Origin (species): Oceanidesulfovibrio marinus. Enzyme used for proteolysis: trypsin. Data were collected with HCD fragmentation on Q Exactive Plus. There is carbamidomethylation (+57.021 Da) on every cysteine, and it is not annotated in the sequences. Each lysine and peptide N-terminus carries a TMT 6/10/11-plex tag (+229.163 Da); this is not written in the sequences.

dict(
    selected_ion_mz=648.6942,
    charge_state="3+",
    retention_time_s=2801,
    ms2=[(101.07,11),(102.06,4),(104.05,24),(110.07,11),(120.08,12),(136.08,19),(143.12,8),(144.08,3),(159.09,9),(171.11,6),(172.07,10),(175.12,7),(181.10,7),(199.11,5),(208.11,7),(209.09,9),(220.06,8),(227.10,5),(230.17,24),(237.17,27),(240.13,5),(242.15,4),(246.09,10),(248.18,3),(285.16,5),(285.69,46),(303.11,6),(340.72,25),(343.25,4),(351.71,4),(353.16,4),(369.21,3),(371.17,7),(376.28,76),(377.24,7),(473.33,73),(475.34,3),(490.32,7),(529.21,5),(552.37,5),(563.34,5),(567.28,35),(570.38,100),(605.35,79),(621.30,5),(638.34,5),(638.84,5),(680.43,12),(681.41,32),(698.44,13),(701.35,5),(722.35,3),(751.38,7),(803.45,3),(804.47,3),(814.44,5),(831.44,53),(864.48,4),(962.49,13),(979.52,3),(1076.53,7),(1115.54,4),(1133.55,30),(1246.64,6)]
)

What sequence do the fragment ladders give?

The uncharged mass of the precursor at m/z 648.6942 (3+) is 1943.061 Da.

From the C-terminus, the y series, with water plus one proton (19.018) as its origin:
y1 376.28: +357.26 = K(+229.16)
y2 473.33: +97.05 = P
y3 570.38: +97.05 = P
y4 698.44: +128.06 = Q
Last y ion to MH+: 1245.63 = a gap that this step does not resolve

Beginning at a proton (1.007), read the b ions from the N-terminus:
b1 377.24: +376.23 = F with the terminal +229.16
b2 490.32: +113.08 = L/I
b3 605.35: +115.03 = D
b5 831.44: +226.09 = maybe E + P; order not shown
b6 962.49: +131.05 = M
b7 1076.53: +114.04 = N
b8 1133.55: +57.02 = G
b9 1246.64: +113.09 = L/I

The steps fix FLD{226.09}MNGLQPPK, where a mass stands for residues that they leave open. Mass does not tell L from I, so L stands for either.

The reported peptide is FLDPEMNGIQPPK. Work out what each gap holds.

The gap of 226.09 is PE, calculated 226.095.
Calculated mass 1943.059 Da; observed 1943.061 Da.

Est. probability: 99%
Fragment annotation: Imm-Q at 101.07 | Imm-E at 102.06 | Imm-M at 104.05 | Imm-F at 120.08 | internal GI-CO at 143.12 | internal NG-CO at 144.08 | internal GI at 171.11 | internal NG at 172.07 | internal PE-CO at 199.11 | internal PE-H2O at 209.09 | internal PE at 227.10 | cleaved tag at 230.17 | y(2)^2 at 237.17 | internal IQ at 242.15 | internal MN at 246.09 | internal NGI at 285.16 | y(3)^2 at 285.69 | internal MNG at 303.11 | y(1) at 376.28 | b(1) at 377.24 | y(2) at 473.33 | b(2) at 490.32 | internal PEMNG at 529.21 | y(3)-H2O at 552.37 | y(3) at 570.38 | b(3) at 605.35 | y(4)-H2O at 680.43 | y(4)-NH3 at 681.41 | y(4) at 698.44 | a(5) at 803.45 | b(5) at 831.44 | b(6) at 962.49 | b(7) at 1076.53 | b(8)-H2O at 1115.54 | b(8) at 1133.55 | b(9) at 1246.64